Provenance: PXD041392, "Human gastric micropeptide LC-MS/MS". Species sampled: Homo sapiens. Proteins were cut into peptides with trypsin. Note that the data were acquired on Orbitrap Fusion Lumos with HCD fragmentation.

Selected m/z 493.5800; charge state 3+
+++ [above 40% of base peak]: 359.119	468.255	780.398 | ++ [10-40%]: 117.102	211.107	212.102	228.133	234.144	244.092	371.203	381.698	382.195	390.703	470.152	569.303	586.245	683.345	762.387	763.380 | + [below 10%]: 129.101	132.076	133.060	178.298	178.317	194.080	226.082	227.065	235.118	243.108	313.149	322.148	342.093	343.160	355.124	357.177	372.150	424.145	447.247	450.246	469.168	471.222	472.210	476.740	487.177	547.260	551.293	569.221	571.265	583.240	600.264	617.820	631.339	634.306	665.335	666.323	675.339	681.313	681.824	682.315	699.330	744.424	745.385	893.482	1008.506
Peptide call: VQDQDLPNTPHSK
Confidence in the match: 99%
Other contenders: nothing close
Mods: none; Protein's organism: Homo sapiens; Measured neutral mass: 1477.718 Da
Matched peaks:
ion	m/z
y2	234.14
y3	371.20
y4	468.26
y5	569.30
y6	683.35
y7	780.40
y7++	390.70
y8	893.48
y8++	447.25
y9	1008.51
b2	228.13
b3	343.16
b4	471.22
b5	586.25
b6	699.33
y1-H2O	129.10
y4-H2O	450.25
y5-H2O	551.29
y6-H2O	665.34
y6-NH3	666.32
y7-H2O	762.39
y7-H2O++	381.70
b2-NH3	211.11
b5-NH3	569.22
b6-H2O	681.31
internal PN	212.10
internal PH	235.12
internal QD	244.09
internal PNT	313.15
internal PHS	322.15
internal QDL	357.18
internal DQD	359.12
internal QDQ	372.15
internal QDQD	487.18
internal PNTPH	547.26